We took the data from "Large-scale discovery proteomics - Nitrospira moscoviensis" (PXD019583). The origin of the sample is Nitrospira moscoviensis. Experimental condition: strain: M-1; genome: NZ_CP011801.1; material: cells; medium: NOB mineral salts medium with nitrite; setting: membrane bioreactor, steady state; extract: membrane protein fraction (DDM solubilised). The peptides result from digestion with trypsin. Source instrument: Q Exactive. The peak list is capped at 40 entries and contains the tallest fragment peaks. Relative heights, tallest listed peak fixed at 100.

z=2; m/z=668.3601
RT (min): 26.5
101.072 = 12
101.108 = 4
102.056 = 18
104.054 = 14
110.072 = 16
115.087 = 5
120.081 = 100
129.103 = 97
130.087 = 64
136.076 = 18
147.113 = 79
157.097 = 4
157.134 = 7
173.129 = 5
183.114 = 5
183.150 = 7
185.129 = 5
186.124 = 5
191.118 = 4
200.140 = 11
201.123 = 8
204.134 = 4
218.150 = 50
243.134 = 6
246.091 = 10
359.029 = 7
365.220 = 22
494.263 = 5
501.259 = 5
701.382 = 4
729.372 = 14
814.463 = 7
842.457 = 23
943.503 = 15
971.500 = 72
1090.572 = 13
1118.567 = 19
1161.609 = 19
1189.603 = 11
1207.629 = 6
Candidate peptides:
- MNVREVLEFAK (99%)
Modifications: none
Molecular formula: C59H98N16O17S
Calculated mass: 1334.7017 Da
Precursor mass error: +3.0 ppm
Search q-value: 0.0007
From protein: Glutamine synthetase (glnA, A0A0K2G9R8)
Location: 1-11
Precursor neutral mass: 1334.706 Da
Peak identities:
imm(K) 101.108
imm(E) 102.056
imm(M) 104.054
imm(F) 120.081
y1-H2O 129.103
y1-NH3 130.087
y1 147.113
y2-H2O 200.140
y2-NH3 201.123
y2 218.150
internal-LE 243.134
b2 246.091
y3 365.220
y4 494.263
b4 501.259
a6 701.382
b6 729.372
a7 814.463
b7 842.457
a8 943.503
b8 971.500
a9 1090.572
b9 1118.567
a10 1161.609
b10 1189.603